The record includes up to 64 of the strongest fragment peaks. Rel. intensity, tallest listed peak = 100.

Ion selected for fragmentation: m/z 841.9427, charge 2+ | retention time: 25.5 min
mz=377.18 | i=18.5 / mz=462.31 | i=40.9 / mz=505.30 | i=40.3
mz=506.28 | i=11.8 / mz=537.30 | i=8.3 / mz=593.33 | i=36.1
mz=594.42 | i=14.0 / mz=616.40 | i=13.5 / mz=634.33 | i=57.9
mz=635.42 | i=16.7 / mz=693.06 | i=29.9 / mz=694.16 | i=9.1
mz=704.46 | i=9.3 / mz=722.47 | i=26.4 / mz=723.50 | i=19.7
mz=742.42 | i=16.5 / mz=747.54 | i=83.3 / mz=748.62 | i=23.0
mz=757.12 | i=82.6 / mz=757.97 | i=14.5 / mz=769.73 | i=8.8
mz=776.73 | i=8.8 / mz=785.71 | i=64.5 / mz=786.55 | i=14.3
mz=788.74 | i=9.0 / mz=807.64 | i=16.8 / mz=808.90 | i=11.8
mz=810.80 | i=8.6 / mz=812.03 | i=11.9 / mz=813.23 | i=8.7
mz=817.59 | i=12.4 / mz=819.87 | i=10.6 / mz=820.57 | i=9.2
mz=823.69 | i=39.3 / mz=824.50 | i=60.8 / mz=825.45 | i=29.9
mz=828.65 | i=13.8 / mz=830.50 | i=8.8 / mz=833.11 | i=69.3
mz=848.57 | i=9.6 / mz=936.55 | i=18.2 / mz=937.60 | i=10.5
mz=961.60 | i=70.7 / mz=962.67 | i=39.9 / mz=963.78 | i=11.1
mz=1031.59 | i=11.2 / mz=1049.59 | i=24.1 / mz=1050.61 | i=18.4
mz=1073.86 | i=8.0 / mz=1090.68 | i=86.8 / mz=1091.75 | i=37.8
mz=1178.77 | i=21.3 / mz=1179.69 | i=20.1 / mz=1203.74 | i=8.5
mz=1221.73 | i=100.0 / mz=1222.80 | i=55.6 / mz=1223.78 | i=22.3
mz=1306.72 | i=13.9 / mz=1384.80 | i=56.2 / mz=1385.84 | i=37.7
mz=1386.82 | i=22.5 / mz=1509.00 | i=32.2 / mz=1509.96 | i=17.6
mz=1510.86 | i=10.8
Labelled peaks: y(3) +SDR = 377.18; y(4) +K = 505.30; y(5) +E = 634.33; y(6) +I = 747.54; y(7) +T = 848.57; y(8) +L = 961.60; y(9) +E = 1090.68; y(10) +M = 1221.73; y(11) +Y = 1384.80; y(11)^2 = 693.06; y(12)^2 +K = 757.12; y(13)^2 +G = 785.71; b(4) = 462.31; b(5) +M = 593.33; b(6) +E = 722.47; b(8) +LT = 936.55; b(9) +I = 1049.59; b(10) +E = 1178.77; b(11) +K = 1306.72; y(5)-H2O = 616.40; y(7)-H2O = 830.50; y(9)-NH3 = 1073.86; b(6)-H2O = 704.46; b(7)-H2O = 817.59; b(9)-H2O = 1031.59; precursor-H2O^2 = 833.11; y(4) isotope = 506.28; b(5) isotope = 594.42; y(5) isotope = 635.42; y(6) isotope = 748.62; b(8) isotope = 937.60; y(8) isotope = 962.67; b(9) isotope = 1050.61; y(9) isotope = 1091.75; y(10) isotope = 1222.80; y(11) isotope = 1385.84
Potential peptides:
- IGKYMELTIEKSDR | near certain, 99%
Modifications: none
Elemental formula: C73H123N19O24S
Calculated monoisotopic mass: 1681.8709 Da
Mass error: -0.0 ppm
Explained intensity: 73%
Bond coverage: 11 of 13
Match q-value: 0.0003
Protein: Phosphoribosylformylglycinamidine synthase subunit PurS (purS, P12049)
Protein positions: 39-52

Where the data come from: Source organism: Bacillus subtilis subsp. subtilis str. 168. Experimental condition: strain: 168 trp+; material: cells (intracellular proteins); extract: Arg-C digest; method: LTQ Orbitrap Elite, CID. Fragmentation by CID. The fragment scans are low resolution (about ±0.5 m/z).